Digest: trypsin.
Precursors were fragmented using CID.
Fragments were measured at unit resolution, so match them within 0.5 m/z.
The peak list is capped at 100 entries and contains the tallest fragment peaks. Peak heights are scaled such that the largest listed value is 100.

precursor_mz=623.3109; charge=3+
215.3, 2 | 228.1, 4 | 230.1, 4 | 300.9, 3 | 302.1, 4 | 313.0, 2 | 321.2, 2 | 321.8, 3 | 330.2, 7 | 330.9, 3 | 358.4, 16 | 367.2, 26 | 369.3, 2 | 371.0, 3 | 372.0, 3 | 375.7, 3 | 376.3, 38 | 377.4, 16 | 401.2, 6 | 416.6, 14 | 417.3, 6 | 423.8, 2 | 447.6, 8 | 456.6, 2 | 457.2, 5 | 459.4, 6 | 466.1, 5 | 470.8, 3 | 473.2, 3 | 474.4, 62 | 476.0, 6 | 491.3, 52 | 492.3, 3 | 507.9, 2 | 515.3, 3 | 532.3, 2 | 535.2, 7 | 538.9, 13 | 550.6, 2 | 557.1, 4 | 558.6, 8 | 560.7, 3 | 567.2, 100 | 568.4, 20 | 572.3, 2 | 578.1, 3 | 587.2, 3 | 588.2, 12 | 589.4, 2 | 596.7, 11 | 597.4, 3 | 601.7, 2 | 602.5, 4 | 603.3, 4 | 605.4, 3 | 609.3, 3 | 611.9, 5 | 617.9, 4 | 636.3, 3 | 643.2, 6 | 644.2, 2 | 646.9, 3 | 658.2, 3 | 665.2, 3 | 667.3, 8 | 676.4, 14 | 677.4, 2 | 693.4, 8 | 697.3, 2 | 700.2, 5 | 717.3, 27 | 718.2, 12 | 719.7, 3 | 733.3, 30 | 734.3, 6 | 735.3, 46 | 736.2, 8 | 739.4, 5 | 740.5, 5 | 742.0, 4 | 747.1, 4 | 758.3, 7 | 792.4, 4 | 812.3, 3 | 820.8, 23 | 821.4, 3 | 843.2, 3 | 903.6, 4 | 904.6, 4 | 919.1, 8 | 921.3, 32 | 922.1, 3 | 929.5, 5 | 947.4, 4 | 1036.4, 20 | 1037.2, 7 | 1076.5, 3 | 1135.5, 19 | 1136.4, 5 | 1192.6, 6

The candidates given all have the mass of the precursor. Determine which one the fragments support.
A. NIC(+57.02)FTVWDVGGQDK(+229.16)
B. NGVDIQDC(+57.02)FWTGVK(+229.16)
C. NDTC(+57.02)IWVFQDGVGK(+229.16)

Choose A, NIC(+57.02)FTVWDVGGQDK(+229.16). b and y ions matched: 20 for A, 3 for B and 8 for C.

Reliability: 99%
Assigned peaks:
b2 228.1
y1-18 or y5-18^2 358.4
y5^2 367.2
y1 376.3
y6^2 416.6
y7^2 474.4
y2 491.3
y2 M+1 492.3
b4 535.2
y8^2 567.2
b10-18^2 or b10-17^2 588.2
b10^2 596.7
b5 636.3
y10^2 667.3
y4 676.4
y4 M+1 677.4
b6-18 717.3
b6-18 M+1 718.2
y5 733.3
y5 M+1 734.3
b6 735.3
b6 M+1 736.2
y12^2 820.8
b7 921.3
b7 M+1 922.1
y7 947.4
b8 1036.4
b9 1135.5
b9 M+1 1136.4
b10 1192.6